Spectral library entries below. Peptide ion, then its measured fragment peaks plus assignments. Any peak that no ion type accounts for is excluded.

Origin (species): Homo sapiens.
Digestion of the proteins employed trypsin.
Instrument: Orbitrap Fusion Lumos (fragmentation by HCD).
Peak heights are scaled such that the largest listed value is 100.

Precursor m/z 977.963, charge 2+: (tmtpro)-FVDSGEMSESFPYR
120.081 14 imm F
175.119 36 y1
305.214 36 whole tag
321.156 11 y2-NH3
418.208 55 y3-NH3
424.288 35 a1
435.235 42 y3
452.283 81 b1
523.356 9 a2
551.351 32 b2
565.277 8 y4-NH3
582.303 14 y4
666.379 71 b3
669.335 61 y5
753.411 13 b4
798.377 7 y6
810.433 12 b5
885.412 9 y7
911.479 6 a6
939.475 32 b6
1016.451 31 y8
1070.516 16 b7
1157.546 5 b8
1158.551 7 b8 iso1
1202.514 12 y10
1271.538 6 y11-H2O
1286.591 10 b9
1289.548 100 y11
1355.612 9 b10-H2O
1373.620 11 b10
1404.573 23 y12
Match probability: 0.99

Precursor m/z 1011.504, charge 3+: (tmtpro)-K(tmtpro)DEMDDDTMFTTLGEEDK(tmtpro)
120.081 6 imm F
305.214 13 whole tag
426.776 16 b2++
451.320 55 y1
491.297 9 b3++
497.771 3 y6++
556.817 3 b4++
566.347 28 y2
614.330 25 b5++
671.845 23 b6++
677.380 4 y3-H2O
695.390 34 y3
729.358 58 b7++
737.515 4 b1
770.876 21 b8-H2O++
779.881 67 b8++
806.422 3 y4-H2O
824.432 24 y4
836.396 19 b9-H2O++
845.402 76 b9++
852.545 9 b2
863.443 5 y5-H2O
881.454 100 y5
909.931 5 b10-H2O++
918.937 43 b10++
960.454 35 b11-H2O++
969.460 24 b11++
981.590 3 b3
994.538 38 y6
1005.500 3 precursor-H2O+++
1019.981 10 b12++
1067.522 4 b13-H2O++
1095.585 29 y7
1112.625 3 b4
1178.621 5 y8-H2O
1196.632 27 y8
1227.654 5 b5
1234.076 3 b16++
1342.679 5 b6
1343.699 19 y9
1457.709 8 b7
1474.738 3 y10
1558.753 4 b8
1575.797 3 y11
1689.802 3 b9
1690.805 4 y12
Match probability: 0.99

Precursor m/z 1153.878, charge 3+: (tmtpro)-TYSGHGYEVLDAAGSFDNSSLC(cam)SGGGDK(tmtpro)
110.071 4 imm H
193.097 3 internal GY-CO
221.092 2 internal GY
305.214 6 whole tag
350.134 3 internal GYE
378.265 2 a1
406.262 6 b1
425.723 12 b5++
451.320 34 y1
454.233 35 b6++
464.177 2 internal SFDN
535.765 19 b7++
566.347 8 y2
569.325 5 b2
591.280 5 b8-H2O++
600.286 100 b8++
623.369 15 y3
640.815 5 b9-H2O++
649.820 55 b9++
656.358 9 b3
680.390 19 y4
706.362 13 b10++
713.379 15 b4
737.411 34 y5
754.871 6 b11-H2O++
763.876 64 b11++
799.395 30 b12++
806.438 3 y6-H2O
822.443 11 a5
824.443 41 y6
825.908 3 b13-H2O++
834.913 13 b13++
850.438 23 b5
863.425 8 b14++
863.925 9 b14++ iso1
897.934 8 b15-H2O++
906.938 3 b15++
907.454 12 b6
966.464 4 y7-H2O
967.453 4 y17++
971.467 3 b16-H2O++
984.474 47 y7
1037.987 5 b17++
1042.527 4 a7
1070.523 11 b7
1095.012 2 b18++
1095.508 4 b18++ iso1
1097.557 19 y8
1129.518 2 b19-H2O++
1148.207 2 precursor-NH3+++
1171.567 2 a8
1173.038 3 b20-H2O++
1173.537 6 b20-NH3++
1181.554 2 b8-H2O
1184.589 19 y9
1199.564 18 b8
1230.081 2 b21-NH3++
1253.610 2 y10-H2O
1270.634 3 a9
1271.625 11 y10
1298.635 15 b9
1365.609 2 y24-NH3++
1368.629 2 y11-NH3
1385.665 11 y11
1411.717 9 b10
1500.691 8 y12
1526.744 16 b11
1597.783 5 b12
1647.760 3 y13
1668.817 4 b13
1734.790 2 y14
1791.811 4 y15
Match probability: 0.99

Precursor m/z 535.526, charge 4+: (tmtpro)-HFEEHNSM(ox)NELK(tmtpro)
110.071 9 imm H
120.081 9 imm F
221.640 5 b1++
226.082 5 internal NE-H2O
244.093 3 internal NE
252.109 2 internal HN
262.085 2 internal M(ox)N
267.109 2 internal EH
277.118 1 internal FE
282.705 2 y2++
295.174 2 b2++
305.214 9 whole tag
328.833 2 b5+++
349.118 2 internal NSM(ox)
359.696 5 b3++
366.848 11 b6+++
395.859 19 b7+++
414.279 4 a1
424.217 3 b4++
442.274 20 b1
444.871 7 b8+++
451.320 100 y1
482.885 5 b9+++
483.741 2 b5-H2O++
492.747 16 b5++
525.898 2 b10+++
540.763 2 b6-H2O++
549.768 23 b6++
564.405 42 y2
584.279 11 b7-H2O++
589.343 3 b2
593.285 20 b7++
657.797 8 b8-H2O++
666.802 10 b8++
675.437 4 y3-H2O
693.448 3 y3
715.312 5 b9-NH3++
718.385 7 b3
723.824 16 b9++
779.833 2 b10-NH3++
788.345 5 b10++
807.490 3 y4
819.433 2 a4
847.428 14 b4
956.492 1 a5
984.486 4 b5
Match probability: 0.99

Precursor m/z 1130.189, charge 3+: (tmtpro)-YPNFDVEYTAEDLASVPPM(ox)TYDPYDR
120.081 3 imm F
136.076 16 imm Y
145.097 4 internal TA-CO
173.092 5 internal TA
175.119 14 y1
187.107 3 internal SV
201.123 5 internal VE-CO
229.118 5 internal VE
237.123 3 internal YT-CO
245.077 3 internal ED
247.108 4 internal YT-H2O
265.118 6 internal YT
302.134 5 internal TAE
305.214 3 whole tag
316.114 9 internal AED
342.148 3 internal PPM(ox)
344.145 4 internal DVE
376.150 10 internal YDP
394.160 3 internal EYT
417.161 13 internal TAED
440.283 3 a1
465.197 3 internal EYTA
468.278 54 b1
474.198 6 internal PNFD
533.234 3 y4-NH3
550.262 100 y4
573.266 3 internal PNFDV
587.248 3 y9++
603.775 13 y10-CH4SO++
635.774 16 y10++
636.275 16 y10++ iso1
665.289 4 y5
679.374 14 b3
702.308 4 internal PNFDVE
721.286 8 internal PPM(ox)TYD
826.442 12 b4
828.351 3 y6
929.404 7 y7
941.469 48 b5
1012.435 3 y8-CH4SO
1012.546 3 a6
1040.537 36 b6
1109.488 4 y9-CH4SO
1169.579 44 b7
1206.541 66 y10-CH4SO
1252.529 3 y10-H2O
1270.541 50 y10
1271.544 56 y10 iso1
1304.645 2 a8
1305.618 3 y11-CH4SO
1306.620 4 y11-CH4SO iso1
1332.645 19 b8
1369.609 3 y11
1370.616 3 y11 iso1
1392.643 6 y12-CH4SO
1433.693 5 b9
1434.693 5 b9 iso1
1456.640 3 y12
1457.649 5 y12 iso1
1463.680 3 y13-CH4SO
1464.677 3 y13-CH4SO iso1
Match probability: 0.99